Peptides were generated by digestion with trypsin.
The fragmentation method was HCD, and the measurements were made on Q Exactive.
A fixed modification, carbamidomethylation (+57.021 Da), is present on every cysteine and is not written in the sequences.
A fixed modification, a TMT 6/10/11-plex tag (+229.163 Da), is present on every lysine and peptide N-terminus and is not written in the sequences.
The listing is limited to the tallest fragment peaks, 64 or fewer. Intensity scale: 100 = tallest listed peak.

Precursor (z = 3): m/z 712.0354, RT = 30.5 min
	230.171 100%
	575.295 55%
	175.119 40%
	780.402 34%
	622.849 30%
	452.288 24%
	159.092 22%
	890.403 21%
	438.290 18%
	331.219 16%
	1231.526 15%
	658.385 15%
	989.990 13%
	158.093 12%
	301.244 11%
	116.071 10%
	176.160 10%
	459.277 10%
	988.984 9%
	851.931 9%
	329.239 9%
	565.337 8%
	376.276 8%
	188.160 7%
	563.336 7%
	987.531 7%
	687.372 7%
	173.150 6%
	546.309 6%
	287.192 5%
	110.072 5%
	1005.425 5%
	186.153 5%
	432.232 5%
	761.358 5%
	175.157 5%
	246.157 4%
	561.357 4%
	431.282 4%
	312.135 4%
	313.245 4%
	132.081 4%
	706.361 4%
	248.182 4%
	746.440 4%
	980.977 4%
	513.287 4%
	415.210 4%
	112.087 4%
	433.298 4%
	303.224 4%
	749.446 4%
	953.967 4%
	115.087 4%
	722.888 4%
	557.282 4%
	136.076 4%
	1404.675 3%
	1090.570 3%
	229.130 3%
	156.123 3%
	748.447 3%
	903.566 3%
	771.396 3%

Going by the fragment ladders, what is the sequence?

From precursor m/z 712.0354 and charge 3+, the neutral mass comes to 2133.084 Da.

We read the y series from the C-terminus, starting from water plus a proton (19.018):
y1 175.119: +156.101 = R
y2 246.157: +71.038 = A
y3 432.232: +186.075 = W
y4 575.295: +143.063 = E(+14.02)
y? 761.358: +186.063 = a gap that fits W, or A + D, or E + G (order open)
y? 890.403: +129.045 = E
y? 1005.425: +115.022 = D
y? 1231.526: +226.101 = a gap that fits E + P (order open)
From the end of the y ladder to the whole peptide (MH+): 902.57 = unidentified residues

Series: b; read from: N-terminus; start: a proton (1.007):
b1 331.219: +330.212 = T with the terminal +229.16
b2 459.277: +128.058 = Q
b3 546.309: +87.032 = S
b4 903.566: +357.257 = K(+229.16)

Sequence with mass gaps: TQSK[gap 226.101]DE[gap 186.063]E[Methyl]WAR.

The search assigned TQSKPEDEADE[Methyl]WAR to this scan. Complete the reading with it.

- PE: calculated 226.095, observed 226.101
- AD: calculated 186.064, observed 186.063
The whole peptide comes to 2133.074 Da, against 2133.084 measured.

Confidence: 0.90
Peak assignments:
- R-NH3 immonium, 112.087
- y1-NH3+, 158.093
- W immonium, 159.092
- y1+, 175.119
- y2-NH3+, 229.130
- intact tag, 230.171
- y2+, 246.157
- a1+, 303.224
- b1+, 331.219
- y3-NH3+, 415.210
- a2+, 431.282
- y3+, 432.232
- b4++, 452.288
- b2+, 459.277
- b3+, 546.309
- y4-H2O+, 557.282
- b6++, 565.337
- y4+, 575.295
- b7++, 622.849
- b8++, 687.372
- p-NH3+++, 706.361
- b9++, 722.888
- y6+, 761.358
- b10-H2O++, 771.396
- b10++, 780.402
- b11++, 851.931
- y7+, 890.403
- b4+, 903.566
- y8+, 1005.425
- y10+, 1231.526